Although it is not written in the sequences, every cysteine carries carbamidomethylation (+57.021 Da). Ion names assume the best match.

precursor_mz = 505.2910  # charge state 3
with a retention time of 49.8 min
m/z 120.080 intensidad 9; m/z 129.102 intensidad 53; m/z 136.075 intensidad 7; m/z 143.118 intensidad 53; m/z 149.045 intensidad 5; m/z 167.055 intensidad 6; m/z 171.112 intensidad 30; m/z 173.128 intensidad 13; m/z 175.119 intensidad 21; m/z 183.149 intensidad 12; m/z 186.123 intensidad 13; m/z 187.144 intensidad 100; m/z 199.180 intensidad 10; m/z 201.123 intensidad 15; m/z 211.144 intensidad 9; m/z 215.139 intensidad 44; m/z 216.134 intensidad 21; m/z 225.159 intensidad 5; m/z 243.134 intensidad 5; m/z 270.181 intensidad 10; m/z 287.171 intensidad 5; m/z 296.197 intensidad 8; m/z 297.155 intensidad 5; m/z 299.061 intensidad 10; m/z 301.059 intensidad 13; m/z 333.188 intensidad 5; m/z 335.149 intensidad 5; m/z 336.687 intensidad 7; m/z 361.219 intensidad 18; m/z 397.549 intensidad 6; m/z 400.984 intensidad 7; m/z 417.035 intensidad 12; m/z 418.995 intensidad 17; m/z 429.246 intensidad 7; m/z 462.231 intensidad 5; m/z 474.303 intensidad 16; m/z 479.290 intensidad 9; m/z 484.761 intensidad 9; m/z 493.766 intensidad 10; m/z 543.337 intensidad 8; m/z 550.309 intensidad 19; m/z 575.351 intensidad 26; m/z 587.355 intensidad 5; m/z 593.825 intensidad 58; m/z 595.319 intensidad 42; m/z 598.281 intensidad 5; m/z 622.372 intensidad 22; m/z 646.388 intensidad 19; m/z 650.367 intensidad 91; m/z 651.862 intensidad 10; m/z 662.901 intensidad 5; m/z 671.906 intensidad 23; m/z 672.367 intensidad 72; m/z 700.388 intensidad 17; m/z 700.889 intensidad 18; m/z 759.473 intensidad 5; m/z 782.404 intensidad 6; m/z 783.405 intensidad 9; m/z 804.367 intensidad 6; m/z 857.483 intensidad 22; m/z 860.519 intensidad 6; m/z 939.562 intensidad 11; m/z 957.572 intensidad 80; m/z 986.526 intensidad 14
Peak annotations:
m/z 175.119: y(1)+ +R
m/z 333.188: y(3)+ +AS
m/z 462.231: y(4)+ +E
m/z 672.367: y(6)+ +PL
m/z 336.687: y(6)++
m/z 857.483: y(8)+ +GK
m/z 429.246: y(8)++
m/z 986.526: y(9)+ +E
m/z 493.766: y(9)++
m/z 550.309: y(10)++ +L
m/z 593.825: y(11)++ +S
m/z 650.367: y(12)++ +L
m/z 215.139: b(2)+ +TL
m/z 484.761: y(9)-H2O++
m/z 187.144: a(2)+
m/z 173.128: internal LS-CO
m/z 183.149: internal PL-CO
m/z 186.123: internal GK
m/z 201.123: internal LS
m/z 211.144: internal PL
m/z 243.134: internal LE
Putative peptide: TLLSLEGKPLEASR (0.99)
Modifications: none
Chemical formula: C66H116N18O22
Precursor error: +0.0 ppm
Matched intensity: 45%
Bonds covered: 9 of 13
From protein: FYVE, RhoGEF and PH domain-containing protein 5 (FGD5, Q6ZNL6)
Precursor neutral mass: 1512.851 Da

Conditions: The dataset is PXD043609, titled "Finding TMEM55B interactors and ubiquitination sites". The sample derives from Homo sapiens. Experimental condition: strain: U2OS; material: cells; genotype: overexpression of TMEM55B-GFP; extract: GFP immunoprecipitation, gel bands. Digest: trypsin. Run on Orbitrap Fusion Lumos, fragmented with HCD.